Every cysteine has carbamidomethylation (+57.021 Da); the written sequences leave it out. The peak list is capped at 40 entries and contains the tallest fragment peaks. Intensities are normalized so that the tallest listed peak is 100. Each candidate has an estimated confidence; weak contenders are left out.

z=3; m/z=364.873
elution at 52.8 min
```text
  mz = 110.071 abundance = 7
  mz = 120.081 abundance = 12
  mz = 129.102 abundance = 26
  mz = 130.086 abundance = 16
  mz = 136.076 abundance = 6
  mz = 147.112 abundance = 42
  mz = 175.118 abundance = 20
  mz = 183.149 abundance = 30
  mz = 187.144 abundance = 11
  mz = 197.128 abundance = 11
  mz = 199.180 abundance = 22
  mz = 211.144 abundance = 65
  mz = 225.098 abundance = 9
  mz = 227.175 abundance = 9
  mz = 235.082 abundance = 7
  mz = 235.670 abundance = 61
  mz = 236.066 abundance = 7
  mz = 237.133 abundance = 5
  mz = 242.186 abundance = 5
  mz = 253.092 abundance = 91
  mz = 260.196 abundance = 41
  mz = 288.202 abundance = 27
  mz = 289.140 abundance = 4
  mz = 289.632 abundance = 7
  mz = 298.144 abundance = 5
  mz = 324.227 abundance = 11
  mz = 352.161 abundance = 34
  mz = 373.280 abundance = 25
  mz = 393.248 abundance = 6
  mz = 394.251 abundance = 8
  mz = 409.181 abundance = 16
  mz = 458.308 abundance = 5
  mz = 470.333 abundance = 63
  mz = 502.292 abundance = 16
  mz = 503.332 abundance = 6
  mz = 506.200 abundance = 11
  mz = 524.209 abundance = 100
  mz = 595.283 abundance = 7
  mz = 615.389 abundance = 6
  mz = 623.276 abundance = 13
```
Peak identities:
y1 +K 147.112
y2 +I 260.196
y3 +L 373.280
y3^2+ 187.144
y4 +P 470.333
y4^2+ 235.670
b2 +DH 253.092
b3 +V 352.161
b4 +G 409.181
b5 +D 524.209
b6 +V 623.276
y1-18 129.102
y1-17 130.086
y2-18 242.186
b2-18 235.082
b5-18 506.200
a2 225.098
a6 595.283
int. PL-28 183.149
int. VP 197.128
int. LI-28 199.180
int. PL 211.144
int. LI 227.175
int. HV 237.133
int. PLI 324.227
imm(H) 110.071
Assignment: DHVGDVPLIK
Estimated probability: 99%
Alternatives: -
Modifications: none
Molecular formula: C49H81N13O15
Matched intensity: 85%
Bond coverage: 8 of 9
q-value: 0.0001
Precursor neutral mass: 1091.597 Da

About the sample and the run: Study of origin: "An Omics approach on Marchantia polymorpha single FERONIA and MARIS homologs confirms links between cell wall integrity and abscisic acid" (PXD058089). The analysed material came from Marchantia polymorpha. Experimental condition: run type: fraction series; material: thallus with rhizoids; pooled conditions: Tak-1, Tak-2, Mpfer-1, Mpmri-1; extract: strong cation exchange fractionation; fraction: SCX fraction 7. The digesting enzyme was trypsin. Acquisition: HCD on Q Exactive Plus.